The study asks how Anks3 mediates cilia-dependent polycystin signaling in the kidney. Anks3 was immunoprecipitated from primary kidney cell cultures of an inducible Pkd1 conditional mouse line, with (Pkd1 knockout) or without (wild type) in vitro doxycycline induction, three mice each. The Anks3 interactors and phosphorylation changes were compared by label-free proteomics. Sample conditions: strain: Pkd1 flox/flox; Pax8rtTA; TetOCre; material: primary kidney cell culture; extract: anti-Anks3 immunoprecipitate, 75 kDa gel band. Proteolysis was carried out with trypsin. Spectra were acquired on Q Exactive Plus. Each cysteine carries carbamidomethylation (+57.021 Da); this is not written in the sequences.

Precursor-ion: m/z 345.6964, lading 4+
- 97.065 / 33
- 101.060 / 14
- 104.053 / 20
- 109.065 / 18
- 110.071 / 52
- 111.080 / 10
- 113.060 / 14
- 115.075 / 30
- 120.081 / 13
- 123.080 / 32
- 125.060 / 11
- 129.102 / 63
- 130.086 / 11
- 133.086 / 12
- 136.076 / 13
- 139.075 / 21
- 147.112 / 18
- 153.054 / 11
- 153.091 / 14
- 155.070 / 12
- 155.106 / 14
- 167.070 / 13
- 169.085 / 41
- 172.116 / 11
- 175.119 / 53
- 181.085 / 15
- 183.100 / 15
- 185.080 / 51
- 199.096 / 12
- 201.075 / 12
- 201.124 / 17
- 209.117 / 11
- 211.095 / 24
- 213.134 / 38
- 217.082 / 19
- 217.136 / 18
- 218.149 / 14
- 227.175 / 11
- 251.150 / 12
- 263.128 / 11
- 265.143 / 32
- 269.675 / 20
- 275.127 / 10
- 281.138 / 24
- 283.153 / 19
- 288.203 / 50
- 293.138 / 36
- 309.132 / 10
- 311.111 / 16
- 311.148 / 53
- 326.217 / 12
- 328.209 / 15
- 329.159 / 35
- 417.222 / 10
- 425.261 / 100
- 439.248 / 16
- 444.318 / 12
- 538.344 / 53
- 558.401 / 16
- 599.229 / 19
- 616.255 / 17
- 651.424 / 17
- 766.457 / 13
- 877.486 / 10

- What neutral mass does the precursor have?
  Subtract 1.00728 from the m/z and multiply the result by 4: 1378.756 Da.

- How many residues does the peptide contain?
  Number of residues: 11.

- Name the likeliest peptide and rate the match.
  * IKDEQDLLHIR (99%)

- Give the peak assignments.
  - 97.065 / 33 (?)
- 101.060 / 14 (?)
- 104.053 / 20 (?)
- 109.065 / 18 (?)
- 110.071 / 52 (immonium H)
- 111.080 / 10 (?)
- 113.060 / 14 (?)
- 115.075 / 30 (?)
- 120.081 / 13 (?)
- 123.080 / 32 (?)
- 125.060 / 11 (?)
- 129.102 / 63 (?)
- 130.086 / 11 (?)
- 133.086 / 12 (?)
- 136.076 / 13 (?)
- 139.075 / 21 (?)
- 147.112 / 18 (?)
- 153.054 / 11 (?)
- 153.091 / 14 (?)
- 155.070 / 12 (?)
- 155.106 / 14 (?)
- 167.070 / 13 (?)
- 169.085 / 41 (?)
- 172.116 / 11 (?)
- 175.119 / 53 (y1)
- 181.085 / 15 (?)
- 183.100 / 15 (?)
- 185.080 / 51 (?)
- 199.096 / 12 (?)
- 201.075 / 12 (?)
- 201.124 / 17 (?)
- 209.117 / 11 (?)
- 211.095 / 24 (?)
- 213.134 / 38 (y3^2)
- 217.082 / 19 (?)
- 217.136 / 18 (?)
- 218.149 / 14 (?)
- 227.175 / 11 (?)
- 251.150 / 12 (?)
- 263.128 / 11 (?)
- 265.143 / 32 (?)
- 269.675 / 20 (y4^2)
- 275.127 / 10 (?)
- 281.138 / 24 (?)
- 283.153 / 19 (?)
- 288.203 / 50 (y2)
- 293.138 / 36 (?)
- 309.132 / 10 (?)
- 311.111 / 16 (?)
- 311.148 / 53 (?)
- 326.217 / 12 (y5^2)
- 328.209 / 15 (?)
- 329.159 / 35 (?)
- 417.222 / 10 (?)
- 425.261 / 100 (y3)
- 439.248 / 16 (y7-NH3^2)
- 444.318 / 12 (?)
- 538.344 / 53 (y4)
- 558.401 / 16 (?)
- 599.229 / 19 (?)
- 616.255 / 17 (?)
- 651.424 / 17 (y5)
- 766.457 / 13 (y6)
- 877.486 / 10 (y7-NH3)

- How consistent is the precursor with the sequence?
  The theoretical m/z is 345.6965, which gives an error of -0.3 ppm.

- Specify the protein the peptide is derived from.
  NUAK family SNF1-like kinase 2 (Nuak2, Q8BZN4), residues 92 to 102.

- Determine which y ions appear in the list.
  y1, y2, y3, y4, y5 and y6.